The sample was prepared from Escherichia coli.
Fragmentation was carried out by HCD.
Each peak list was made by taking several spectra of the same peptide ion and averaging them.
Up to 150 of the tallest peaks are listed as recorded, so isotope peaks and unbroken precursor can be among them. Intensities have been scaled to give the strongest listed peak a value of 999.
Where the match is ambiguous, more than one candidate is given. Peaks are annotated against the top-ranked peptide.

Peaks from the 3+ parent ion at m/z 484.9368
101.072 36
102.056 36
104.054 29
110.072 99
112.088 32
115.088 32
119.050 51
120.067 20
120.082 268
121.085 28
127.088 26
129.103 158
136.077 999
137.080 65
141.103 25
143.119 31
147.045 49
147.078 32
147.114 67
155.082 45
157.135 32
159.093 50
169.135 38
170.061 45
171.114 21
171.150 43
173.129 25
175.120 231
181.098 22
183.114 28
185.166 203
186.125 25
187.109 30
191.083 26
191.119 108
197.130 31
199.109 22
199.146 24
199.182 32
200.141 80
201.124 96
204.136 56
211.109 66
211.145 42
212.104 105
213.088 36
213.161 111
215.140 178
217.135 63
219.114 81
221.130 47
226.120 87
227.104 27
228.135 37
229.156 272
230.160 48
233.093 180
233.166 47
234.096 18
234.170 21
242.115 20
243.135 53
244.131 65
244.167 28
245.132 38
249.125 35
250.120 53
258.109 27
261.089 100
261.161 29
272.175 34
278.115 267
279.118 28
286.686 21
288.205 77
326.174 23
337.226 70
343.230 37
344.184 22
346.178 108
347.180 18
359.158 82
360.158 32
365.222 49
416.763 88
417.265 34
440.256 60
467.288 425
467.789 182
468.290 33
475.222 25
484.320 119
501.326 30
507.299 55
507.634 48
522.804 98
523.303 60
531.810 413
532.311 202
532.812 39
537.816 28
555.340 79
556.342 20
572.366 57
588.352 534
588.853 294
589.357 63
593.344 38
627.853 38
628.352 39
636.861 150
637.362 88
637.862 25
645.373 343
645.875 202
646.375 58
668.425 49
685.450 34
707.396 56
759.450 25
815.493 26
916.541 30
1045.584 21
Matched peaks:
immonium Y	136.08
y10(2+)	588.35
y8(2+)	467.29
y9(2+)	531.81
y11(2+)	645.37
y10(2+) M+1	588.85
immonium F	120.08
b2	278.12
y1	175.12
y11(2+) M+1	645.88
y9(2+) M+1	532.31
y8(2+) M+1	467.79
internal IE-CO	215.14
y11-NH3(2+)	636.86
b2-NH3	261.09
y9-H2O(2+)	522.80
y11-NH3(2+) M+1	637.36
y7(2+)	416.76
internal NI-CO	200.14
y5-NH3	555.34
immonium Y M+1	137.08
y10(2+) M+2	589.36
y9-H2O(2+) M+1	523.30
y11(2+) M+2	646.38
y5	572.37
a2	250.12
internal IE	243.14
y6-NH3	668.43
internal TF-CO	221.13
internal FL-CO	233.17
y9(2+) M+2	532.81
internal NI	228.14
y6(2+)	343.23
immonium E	102.06
internal TF	249.13
y7(2+) M+1	417.27
y6	685.45
y8(2+) M+2	468.29
immonium R-NH3	112.09
internal AV-CO	143.12
y8-NH3	916.54
y4	501.33
internal FL	261.16
immonium F M+1	121.09
b2 M+1	279.12
y7-NH3	815.49
y11-NH3(2+) M+2	637.86
internal IET-H2O	326.17
internal IET	344.18
y5(2+)	286.69
internal AV	171.11
y9-NH3	1045.58
y5-NH3 M+1	556.34
Suggested sequence: YNIETFLAAVRR - 0.99
Modified residues: none | Monoisotopic mass: 1451.7885 Da | Intensity explained: 62% | Organism: Escherichia coli | Residues whose order the peaks leave open: A9-R11